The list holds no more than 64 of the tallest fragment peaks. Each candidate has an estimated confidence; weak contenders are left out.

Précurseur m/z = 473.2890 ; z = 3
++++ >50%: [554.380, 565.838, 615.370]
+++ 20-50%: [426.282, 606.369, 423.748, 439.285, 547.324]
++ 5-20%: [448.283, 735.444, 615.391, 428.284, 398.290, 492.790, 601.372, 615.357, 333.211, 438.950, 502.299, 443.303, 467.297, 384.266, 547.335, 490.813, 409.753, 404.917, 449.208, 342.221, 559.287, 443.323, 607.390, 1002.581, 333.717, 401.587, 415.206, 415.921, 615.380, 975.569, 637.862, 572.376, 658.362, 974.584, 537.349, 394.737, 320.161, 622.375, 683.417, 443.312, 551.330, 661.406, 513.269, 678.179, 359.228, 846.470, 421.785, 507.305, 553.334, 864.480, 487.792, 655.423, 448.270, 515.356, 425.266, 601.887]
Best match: RGVLKEYGVKVLG [0.99]
Modified residues: none; Chemical formula: C65H112N18O17; Calculated monoisotopic mass: 1416.8453 Da; Mass error: -0.1 ppm; Explained intensity: 51%; Cleavages seen: 9 of 12; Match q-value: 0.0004; Protein match: Carbamoyl-phosphate synthase [ammonia], mitochondrial (Cps1, Q8C196)
Annotated peaks:
- 320.161: int YGV
- 333.211: b6-H2O++
- 398.290: a4+
- 423.748: b7++
- 426.282: b4+
- 487.792: y9-H2O++
- 492.790: b9-H2O++
- 515.356: y5+
- 537.349: b5-NH3+
- 553.334: y10++
- 554.380: b5+
- 565.838: b10++
- 572.376: y6+
- 606.369: b11-H2O++
- 615.370: b11++
- 622.375: y12-H2O++
- 655.423: a6+
- 683.417: b6+
- 735.444: y7+
- 846.470: b7+
- 864.480: y8+
- 974.584: a9+
- 1002.581: b9+

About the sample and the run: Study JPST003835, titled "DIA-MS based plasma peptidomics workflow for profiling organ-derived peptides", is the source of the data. The sample was taken from Mus musculus. Recorded for this sample: material: liver; extract: endogenous peptide extract. Measurement was carried out with no protease digestion. For these measurements the instrument was timsTOF HT.